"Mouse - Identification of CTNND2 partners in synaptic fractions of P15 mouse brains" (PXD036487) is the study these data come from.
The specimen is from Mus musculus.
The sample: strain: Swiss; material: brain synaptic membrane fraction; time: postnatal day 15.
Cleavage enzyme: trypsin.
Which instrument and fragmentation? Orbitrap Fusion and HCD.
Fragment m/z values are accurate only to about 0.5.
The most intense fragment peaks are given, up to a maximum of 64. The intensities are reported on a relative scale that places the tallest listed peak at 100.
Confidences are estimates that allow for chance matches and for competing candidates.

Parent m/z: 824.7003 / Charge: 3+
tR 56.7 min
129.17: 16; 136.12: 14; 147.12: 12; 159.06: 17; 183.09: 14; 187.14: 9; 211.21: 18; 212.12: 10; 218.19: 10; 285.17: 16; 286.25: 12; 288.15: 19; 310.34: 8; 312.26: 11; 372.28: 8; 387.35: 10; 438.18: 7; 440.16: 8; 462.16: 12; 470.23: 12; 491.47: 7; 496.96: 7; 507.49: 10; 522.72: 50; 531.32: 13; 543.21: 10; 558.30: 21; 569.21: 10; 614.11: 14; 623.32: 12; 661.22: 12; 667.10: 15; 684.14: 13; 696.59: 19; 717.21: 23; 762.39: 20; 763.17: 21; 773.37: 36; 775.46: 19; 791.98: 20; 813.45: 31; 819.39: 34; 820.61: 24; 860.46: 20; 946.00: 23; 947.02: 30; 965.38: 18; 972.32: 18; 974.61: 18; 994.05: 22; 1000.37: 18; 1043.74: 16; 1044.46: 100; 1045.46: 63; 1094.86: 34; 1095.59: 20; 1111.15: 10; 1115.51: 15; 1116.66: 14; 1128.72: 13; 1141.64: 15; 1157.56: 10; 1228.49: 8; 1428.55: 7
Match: SAEPADLMGSPTAEAPSSPDGEEAR (0.90)
Modified residues: none; Molecular formula: C100H158N28O43S; Bond coverage: 7 of 24; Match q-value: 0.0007; Observed mass: 2471.079 Da
Peaks accounted for: 773.37 y7+; 387.35 y7++; 860.46 y8+; 1044.46 y10+; 522.72 y10++; 1115.51 y11+; 558.30 y11++; 159.06 b2+; 288.15 b3+; 1228.49 b13+; 1428.55 b15+; 791.98 y16-H2O++; 438.18 b5-H2O+; 543.21 y5-H2O+ or a6+; 1157.56 b12+ or y23++; 1045.46 y10+ isotope